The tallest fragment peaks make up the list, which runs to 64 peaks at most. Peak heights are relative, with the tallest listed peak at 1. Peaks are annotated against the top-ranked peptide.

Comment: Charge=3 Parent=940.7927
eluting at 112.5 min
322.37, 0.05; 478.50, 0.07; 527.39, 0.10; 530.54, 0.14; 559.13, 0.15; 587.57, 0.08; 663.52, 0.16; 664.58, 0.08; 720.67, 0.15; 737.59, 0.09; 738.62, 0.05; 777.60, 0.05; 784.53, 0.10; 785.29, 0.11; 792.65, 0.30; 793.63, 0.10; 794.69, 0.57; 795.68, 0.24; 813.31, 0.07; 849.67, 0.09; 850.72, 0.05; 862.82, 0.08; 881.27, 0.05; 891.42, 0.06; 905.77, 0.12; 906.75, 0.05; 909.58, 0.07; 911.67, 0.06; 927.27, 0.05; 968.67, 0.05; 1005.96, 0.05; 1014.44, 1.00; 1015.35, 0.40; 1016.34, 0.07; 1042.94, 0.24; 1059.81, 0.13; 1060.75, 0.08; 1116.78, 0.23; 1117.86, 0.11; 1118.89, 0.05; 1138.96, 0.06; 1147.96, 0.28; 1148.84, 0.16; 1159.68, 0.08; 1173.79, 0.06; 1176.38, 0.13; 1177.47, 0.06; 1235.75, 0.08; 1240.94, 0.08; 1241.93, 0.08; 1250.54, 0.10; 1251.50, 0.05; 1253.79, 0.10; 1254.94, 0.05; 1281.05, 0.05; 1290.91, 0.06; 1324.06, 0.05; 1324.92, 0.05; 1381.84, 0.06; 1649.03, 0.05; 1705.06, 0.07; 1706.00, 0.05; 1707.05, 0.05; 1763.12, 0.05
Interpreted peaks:
ion	m/z
y2	322.37
y4	478.50
y6	663.52
y7	792.65
y8	905.77
y10	1059.81
y10 2+	530.54
y11	1116.78
y11 2+	559.13
y13 2+	720.67
y14 2+	784.53
y16 2+	862.82
y19 2+	1014.44
y22 2+	1147.96
b4	527.39
b7	794.69
b8	909.58
b12	1253.79
b13	1381.84
b15	1705.06
b24 2+	1250.54
b25 2+	1324.06
y15-H2O	1649.03
y22-H2O 2+	1138.96
b7-NH3	777.60
b12-H2O	1235.75
y6 iso1	664.58
y7 iso1	793.63
b7 iso1	795.68
y8 iso1	906.75
y10 iso1	1060.75
y11 iso1	1117.86
b12 iso1	1254.94
Best match: [+57.0215]-LQVEPAVDTSGVQC[+57.0215]YGPGIEGQGVFR - 50%; else LQVE[+57.0215]PAVDTSGVQC[+57.0215]YGPGIEGQGVFR - 25%; else LQVEPAVD[+57.0215]TSGVQC[+57.0215]YGPGIEGQGVFR - 10%
Taxon: Homo sapiens | Precursor neutral mass: 2819.356 Da

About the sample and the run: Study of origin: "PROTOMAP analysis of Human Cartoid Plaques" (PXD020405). Taxon: Homo sapiens. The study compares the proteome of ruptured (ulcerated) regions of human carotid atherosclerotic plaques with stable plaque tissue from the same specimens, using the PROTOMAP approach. Proteins were cut into peptides with trypsin. The spectra were recorded with CID fragmentation. Low-resolution MS/MS; allow 0.5 m/z on fragment masses.